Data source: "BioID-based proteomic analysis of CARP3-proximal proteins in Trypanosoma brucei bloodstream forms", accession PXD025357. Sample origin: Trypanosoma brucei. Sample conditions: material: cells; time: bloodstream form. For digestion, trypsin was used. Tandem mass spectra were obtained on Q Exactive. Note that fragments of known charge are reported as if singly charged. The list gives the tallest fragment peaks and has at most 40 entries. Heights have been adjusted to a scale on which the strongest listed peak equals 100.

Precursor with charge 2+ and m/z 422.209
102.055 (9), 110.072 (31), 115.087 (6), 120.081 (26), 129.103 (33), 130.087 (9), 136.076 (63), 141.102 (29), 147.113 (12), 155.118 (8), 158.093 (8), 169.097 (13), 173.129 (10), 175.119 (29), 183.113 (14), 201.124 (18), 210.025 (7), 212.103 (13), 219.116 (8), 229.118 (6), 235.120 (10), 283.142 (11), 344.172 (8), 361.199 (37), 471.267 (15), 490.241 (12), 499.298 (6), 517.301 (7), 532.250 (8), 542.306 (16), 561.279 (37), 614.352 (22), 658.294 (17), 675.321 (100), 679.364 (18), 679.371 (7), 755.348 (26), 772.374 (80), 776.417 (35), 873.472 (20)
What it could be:
  APNAEWR (confidence 99%)
Molecular formula: C37H54N12O11
Theoretical neutral mass: 842.4035 Da
Bond coverage: 6 of 6
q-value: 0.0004
Source protein: AP-1 complex subunit gamma (Tb04.5E12.910, Q580A4)
Species: Trypanosoma brucei
Peak annotations:
- 102.06: imm. E
- 141.10: a2
- 158.09: y1-NH3
- 169.10: b2
- 175.12: y1
- 212.10: internal-PN
- 283.14: b3
- 344.17: y2-NH3
- 361.20: y2
- 490.24: y3
- 561.28: y4
- 658.29: y5-NH3
- 675.32: y5
- 755.35: y6-NH3
- 772.37: y6